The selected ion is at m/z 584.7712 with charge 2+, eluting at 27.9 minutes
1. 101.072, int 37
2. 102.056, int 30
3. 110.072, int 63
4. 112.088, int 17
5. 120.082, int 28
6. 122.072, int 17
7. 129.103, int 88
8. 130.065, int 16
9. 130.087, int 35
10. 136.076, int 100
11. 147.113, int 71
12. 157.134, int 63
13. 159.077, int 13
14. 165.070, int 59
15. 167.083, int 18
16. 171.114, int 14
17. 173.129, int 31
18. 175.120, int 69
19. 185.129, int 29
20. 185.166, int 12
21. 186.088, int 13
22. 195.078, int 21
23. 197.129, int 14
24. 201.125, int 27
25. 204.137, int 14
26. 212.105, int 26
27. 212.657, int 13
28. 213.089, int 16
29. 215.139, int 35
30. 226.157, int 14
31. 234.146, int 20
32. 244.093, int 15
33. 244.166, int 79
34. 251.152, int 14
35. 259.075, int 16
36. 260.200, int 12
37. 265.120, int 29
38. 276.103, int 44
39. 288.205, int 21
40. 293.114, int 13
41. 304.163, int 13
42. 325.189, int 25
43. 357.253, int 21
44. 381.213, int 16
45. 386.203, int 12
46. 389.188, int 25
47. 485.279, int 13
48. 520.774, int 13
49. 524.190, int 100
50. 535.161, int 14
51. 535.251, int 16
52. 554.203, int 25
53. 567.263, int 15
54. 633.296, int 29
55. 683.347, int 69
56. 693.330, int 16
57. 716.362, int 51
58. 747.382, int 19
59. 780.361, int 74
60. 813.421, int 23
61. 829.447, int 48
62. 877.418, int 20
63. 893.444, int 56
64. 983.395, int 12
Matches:
- M(+15.99)QLSEIM(+15.99)ER (confidence 0.99)
Elemental formula: C46H81N13O18S2
Theoretical neutral mass: 1167.5264 Da
Precursor mass error: +1.2 ppm
Intensity explained: 27%
Taxon: Homo sapiens
Precursor neutral mass: 1167.528 Da
Residues the ladder does not order: M1-Q2, E5-M7
Fragment assignments: y1 at 175.120, y2 at 304.163, y5 at 693.330, y6 at 780.361, y7 at 893.444, b2 at 276.103, b3 at 389.188, y6-CH4SO at 716.362, y7-CH4SO at 829.447, b2-CH4SO at 212.105, b2-NH3 at 259.075, b3-CH4SO at 325.189, imm Q at 101.072, imm E at 102.056, imm R-NH3 at 112.088

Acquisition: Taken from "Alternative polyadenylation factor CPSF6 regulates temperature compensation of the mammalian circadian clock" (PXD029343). Material from Homo sapiens was analysed. The sample: strain: U-2 OS; material: cells. Digestion protease: trypsin. Measured on Q Exactive HF (HCD).